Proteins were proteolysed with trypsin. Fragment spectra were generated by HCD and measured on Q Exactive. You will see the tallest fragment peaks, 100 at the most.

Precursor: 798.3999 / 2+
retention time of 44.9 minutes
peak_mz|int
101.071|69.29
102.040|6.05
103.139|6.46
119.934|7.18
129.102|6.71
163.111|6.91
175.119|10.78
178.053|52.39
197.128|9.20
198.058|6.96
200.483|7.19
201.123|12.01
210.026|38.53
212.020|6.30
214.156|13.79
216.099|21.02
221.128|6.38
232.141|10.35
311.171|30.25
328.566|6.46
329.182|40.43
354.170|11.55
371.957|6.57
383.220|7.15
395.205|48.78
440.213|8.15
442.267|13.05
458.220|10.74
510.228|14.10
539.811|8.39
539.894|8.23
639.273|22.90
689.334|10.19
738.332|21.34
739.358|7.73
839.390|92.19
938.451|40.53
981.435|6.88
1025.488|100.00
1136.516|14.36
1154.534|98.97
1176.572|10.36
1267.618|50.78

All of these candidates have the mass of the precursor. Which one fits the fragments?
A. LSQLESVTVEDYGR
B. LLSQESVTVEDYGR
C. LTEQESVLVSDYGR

A, which is LSQLESVTVEDYGR.

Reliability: 99%
Ions assigned: 1025.488 = y9, 1154.534 = y10, 839.390 = y7, 101.071 = imm. Q, 1267.618 = y11, 395.205 = y3, 938.451 = y8, 329.182 = b3, 311.171 = b3-H2O, 639.273 = y5, 216.099 = int SQ, 1136.516 = y10-H2O, 510.228 = y4, 442.267 = b4, 201.123 = b2, 175.119 = y1, 232.141 = y2, 689.334 = y12-H2O^2